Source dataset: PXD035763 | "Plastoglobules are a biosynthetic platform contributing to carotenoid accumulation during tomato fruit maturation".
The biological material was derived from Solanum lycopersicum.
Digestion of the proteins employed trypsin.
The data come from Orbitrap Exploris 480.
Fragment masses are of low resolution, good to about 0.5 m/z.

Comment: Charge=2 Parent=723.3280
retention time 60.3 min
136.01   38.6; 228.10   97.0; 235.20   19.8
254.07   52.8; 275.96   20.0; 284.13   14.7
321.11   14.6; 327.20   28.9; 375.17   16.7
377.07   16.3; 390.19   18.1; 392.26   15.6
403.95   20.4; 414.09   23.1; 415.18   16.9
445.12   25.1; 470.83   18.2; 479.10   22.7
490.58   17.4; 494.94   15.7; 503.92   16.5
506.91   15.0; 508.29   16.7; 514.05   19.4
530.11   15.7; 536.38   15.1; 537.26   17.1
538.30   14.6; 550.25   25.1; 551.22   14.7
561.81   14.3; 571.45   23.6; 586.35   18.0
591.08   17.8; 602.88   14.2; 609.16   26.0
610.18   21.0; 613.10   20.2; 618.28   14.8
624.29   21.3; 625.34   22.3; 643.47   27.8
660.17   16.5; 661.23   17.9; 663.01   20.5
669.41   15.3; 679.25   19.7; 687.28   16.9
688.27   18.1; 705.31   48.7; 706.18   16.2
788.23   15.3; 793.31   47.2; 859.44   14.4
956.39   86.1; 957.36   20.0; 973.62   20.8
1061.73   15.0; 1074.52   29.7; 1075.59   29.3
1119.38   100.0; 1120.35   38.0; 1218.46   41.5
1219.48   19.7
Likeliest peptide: LNVYYNEASC[+57.0215]GR
How sure: about even, 50%
Other contenders: INVYYNEASC[+57.0215]GR, about even, 50%
These differ only by I and L, which have the same mass.
Ion assignments (best match):
ion	m/z
imm. Y	136.01
b2	228.10
b3	327.20
y3	392.26
y4	479.10
y5	550.25
a5	625.34
y6-H2O	661.23
y6	679.25
y7	793.31
y8	956.39
y8+i	957.36
y9	1119.38
y9+i	1120.35
y10	1218.46
y10+i	1219.48